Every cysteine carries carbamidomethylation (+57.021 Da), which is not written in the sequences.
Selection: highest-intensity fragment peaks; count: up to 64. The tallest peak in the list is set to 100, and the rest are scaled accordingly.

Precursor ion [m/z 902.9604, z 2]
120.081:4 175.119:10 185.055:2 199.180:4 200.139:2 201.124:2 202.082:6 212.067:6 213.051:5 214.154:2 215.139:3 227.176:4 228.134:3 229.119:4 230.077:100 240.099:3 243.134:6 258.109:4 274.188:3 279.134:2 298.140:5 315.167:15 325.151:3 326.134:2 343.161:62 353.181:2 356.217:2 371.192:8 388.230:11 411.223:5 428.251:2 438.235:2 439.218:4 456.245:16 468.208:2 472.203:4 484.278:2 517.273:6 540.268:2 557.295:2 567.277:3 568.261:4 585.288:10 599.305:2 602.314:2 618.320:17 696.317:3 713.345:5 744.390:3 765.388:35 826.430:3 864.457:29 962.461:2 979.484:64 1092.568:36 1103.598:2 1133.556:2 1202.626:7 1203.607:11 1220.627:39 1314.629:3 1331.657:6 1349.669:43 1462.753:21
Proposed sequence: DNILEQIDVFTENVR
Certainty: almost certain
Bonds covered: 13 of 14; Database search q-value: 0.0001; Protein match: Prephenate dehydrogenase/arogenate dehydrogenase family protein (GQ588_05240, A0A857DHX2); Location: 242-256; Species: Dehalobacter restrictus; Observed mass: 1803.906 Da; Residues the ladder does not order: D1-N2
Annotated peaks:
120.081 4 Imm-F
175.119 10 y1
185.055 2 n/a
199.180 4 int IL-CO
200.139 2 int NI-CO
201.124 2 int ID-CO
202.082 6 a2
212.067 6 b2-H2O
213.051 5 b2-NH3
214.154 2 n/a
215.139 3 int LE-CO
227.176 4 int IL
228.134 3 int NI
229.119 4 int ID
230.077 100 b2
240.099 3 int EQ-H2O
243.134 6 int LE
258.109 4 int EQ
274.188 3 y2
279.134 2 n/a
298.140 5 n/a
315.167 15 a3
325.151 3 b3-H2O
326.134 2 b3-NH3
343.161 62 b3
353.181 2 int LEQ-H2O
356.217 2 int ILE
371.192 8 int LEQ
388.230 11 y3
411.223 5 n/a
428.251 2 a4
438.235 2 b4-H2O
439.218 4 b4-NH3
456.245 16 b4
468.208 2 n/a
472.203 4 n/a
484.278 2 int ILEQ
517.273 6 y4
540.268 2 n/a
557.295 2 a5
567.277 3 b5-H2O
568.261 4 b5-NH3
585.288 10 b5
599.305 2 n/a
602.314 2 n/a
618.320 17 y5
696.317 3 b6-NH3
713.345 5 b6
744.390 3 n/a
765.388 35 y6
826.430 3 b7
864.457 29 y7
962.461 2 y8-NH3
979.484 64 y8
1092.568 36 y9
1103.598 2 n/a
1133.556 2 n/a
1202.626 7 y10-H2O
1203.607 11 y10-NH3
1220.627 39 y10
1314.629 3 n/a
1331.657 6 y11-H2O
1349.669 43 y11
1462.753 21 y12

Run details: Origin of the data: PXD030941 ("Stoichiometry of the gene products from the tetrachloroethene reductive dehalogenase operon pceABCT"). Sampled organism(s): Dehalobacter restrictus. Digestion was done with trypsin. The fragmentation method was HCD, and the measurements were made on Orbitrap Exploris 480.